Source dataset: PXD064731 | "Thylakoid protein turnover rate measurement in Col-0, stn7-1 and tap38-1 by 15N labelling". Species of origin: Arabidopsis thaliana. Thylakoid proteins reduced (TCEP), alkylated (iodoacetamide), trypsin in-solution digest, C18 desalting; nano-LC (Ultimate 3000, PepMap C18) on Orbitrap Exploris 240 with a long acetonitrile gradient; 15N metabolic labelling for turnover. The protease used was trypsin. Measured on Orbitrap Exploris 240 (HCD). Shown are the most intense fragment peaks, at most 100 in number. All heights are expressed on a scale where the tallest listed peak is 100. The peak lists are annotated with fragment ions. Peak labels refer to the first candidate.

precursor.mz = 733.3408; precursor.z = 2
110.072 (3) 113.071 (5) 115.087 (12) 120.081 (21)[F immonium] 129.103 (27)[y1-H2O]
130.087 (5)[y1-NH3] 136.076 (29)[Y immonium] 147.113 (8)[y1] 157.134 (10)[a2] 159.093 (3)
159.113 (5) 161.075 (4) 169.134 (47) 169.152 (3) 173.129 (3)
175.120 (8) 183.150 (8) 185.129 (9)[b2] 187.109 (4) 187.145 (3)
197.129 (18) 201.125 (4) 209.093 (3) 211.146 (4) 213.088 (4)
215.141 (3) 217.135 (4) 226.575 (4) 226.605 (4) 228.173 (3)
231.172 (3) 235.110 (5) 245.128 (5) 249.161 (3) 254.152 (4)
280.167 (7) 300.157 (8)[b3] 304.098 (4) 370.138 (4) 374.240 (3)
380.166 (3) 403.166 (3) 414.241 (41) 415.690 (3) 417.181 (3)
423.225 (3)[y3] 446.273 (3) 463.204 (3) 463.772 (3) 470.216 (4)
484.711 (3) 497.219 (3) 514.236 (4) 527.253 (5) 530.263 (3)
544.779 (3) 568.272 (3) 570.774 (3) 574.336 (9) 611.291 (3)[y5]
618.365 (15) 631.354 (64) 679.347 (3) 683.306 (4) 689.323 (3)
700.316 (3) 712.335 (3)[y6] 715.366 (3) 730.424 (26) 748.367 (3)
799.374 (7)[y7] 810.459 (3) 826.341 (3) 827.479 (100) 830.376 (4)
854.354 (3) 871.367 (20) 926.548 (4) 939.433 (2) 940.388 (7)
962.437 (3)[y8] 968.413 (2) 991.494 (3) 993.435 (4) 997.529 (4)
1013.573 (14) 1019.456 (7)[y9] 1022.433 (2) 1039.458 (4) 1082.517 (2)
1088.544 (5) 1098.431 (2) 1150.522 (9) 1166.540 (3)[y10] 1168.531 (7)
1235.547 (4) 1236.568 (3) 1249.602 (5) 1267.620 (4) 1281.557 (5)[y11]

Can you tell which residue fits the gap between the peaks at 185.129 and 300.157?
The separation is 115.028, consistent with aspartate (D) at residue mass 115.027.

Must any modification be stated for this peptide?
No, nothing to report.

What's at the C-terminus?
That is lysine (K).

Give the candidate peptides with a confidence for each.
LADFGYSTGMFEK, probability 0.99

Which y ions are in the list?
y1, y3, y5, y6, y7, y8, y9, y10 and y11.

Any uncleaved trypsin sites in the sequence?
No site was missed.

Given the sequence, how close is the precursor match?
Taking 733.3370 as the calculated m/z, the error equals +5.1 ppm.

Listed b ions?
b2 and b3.